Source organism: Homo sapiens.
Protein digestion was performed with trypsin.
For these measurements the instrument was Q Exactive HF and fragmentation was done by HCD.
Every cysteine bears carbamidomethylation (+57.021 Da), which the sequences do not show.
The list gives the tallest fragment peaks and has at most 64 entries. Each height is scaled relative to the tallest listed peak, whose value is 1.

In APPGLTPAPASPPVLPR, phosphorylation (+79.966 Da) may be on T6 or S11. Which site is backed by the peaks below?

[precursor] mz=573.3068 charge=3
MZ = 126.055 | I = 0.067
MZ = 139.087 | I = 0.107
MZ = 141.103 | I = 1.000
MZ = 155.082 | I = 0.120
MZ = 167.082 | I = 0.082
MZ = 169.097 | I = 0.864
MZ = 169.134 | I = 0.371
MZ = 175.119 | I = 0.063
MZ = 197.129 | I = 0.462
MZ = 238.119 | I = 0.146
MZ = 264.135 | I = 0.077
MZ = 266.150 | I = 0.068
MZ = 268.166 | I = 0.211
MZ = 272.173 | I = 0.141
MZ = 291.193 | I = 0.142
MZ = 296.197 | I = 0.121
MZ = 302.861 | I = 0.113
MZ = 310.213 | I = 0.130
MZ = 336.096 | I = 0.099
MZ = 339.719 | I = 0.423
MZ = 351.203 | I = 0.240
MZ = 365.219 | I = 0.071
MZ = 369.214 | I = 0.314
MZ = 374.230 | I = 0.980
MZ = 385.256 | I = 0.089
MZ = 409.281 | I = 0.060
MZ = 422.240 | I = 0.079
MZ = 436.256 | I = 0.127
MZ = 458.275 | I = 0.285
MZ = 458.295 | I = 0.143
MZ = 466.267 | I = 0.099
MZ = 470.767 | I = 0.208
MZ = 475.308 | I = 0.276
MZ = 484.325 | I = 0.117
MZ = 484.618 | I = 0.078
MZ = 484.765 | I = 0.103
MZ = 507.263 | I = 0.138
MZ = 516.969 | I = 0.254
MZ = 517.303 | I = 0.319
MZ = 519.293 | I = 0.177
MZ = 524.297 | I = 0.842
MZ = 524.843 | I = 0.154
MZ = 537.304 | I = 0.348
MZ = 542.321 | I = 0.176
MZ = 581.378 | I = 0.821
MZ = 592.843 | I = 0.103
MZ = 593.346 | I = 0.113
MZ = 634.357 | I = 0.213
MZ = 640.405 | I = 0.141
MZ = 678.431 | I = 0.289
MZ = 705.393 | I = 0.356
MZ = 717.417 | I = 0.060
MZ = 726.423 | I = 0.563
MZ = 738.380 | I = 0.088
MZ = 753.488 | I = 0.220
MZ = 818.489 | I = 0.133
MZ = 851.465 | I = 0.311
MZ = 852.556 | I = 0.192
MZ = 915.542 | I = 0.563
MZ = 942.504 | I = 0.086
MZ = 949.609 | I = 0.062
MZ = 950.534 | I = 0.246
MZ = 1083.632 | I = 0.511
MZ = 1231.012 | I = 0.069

Modification at S11 explains b6 at 537.304, b7 at 634.357 and b8 at 705.393; modification at T6 does not. The residue carrying it is S11: APPGLTPAPAS[+79.9663]PPVLPR.

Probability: 0.99
Annotated peaks:
mz,ion
175.119,y1
272.173,y2
385.256,y3
484.325,y4
581.378,y5
291.193,y5++
678.431,y6
339.719,y6++
507.263,y9++
169.097,b2
266.150,b3
436.256,b5
537.304,b6
634.357,b7
705.393,b8
374.230,y7-H3PO4++
818.489,y8-H3PO4
915.542,y9-H3PO4
458.275,y9-H3PO4++
1083.632,y11-H3PO4
542.321,y11-H3PO4++
592.843,y12-H3PO4++
726.423,y15-H3PO4++
519.293,b6-H2O
942.504,b11-H3PO4
141.103,a2
155.082,internal PG
169.134,internal PV-CO
197.129,internal PV
268.166,internal PGL
310.213,internal PVL
336.096,internal PAS[+79.9663]
365.219,internal PPGL
369.214,internal PGLT
466.267,internal PPGLT
593.346,y12-H3PO4++ 13C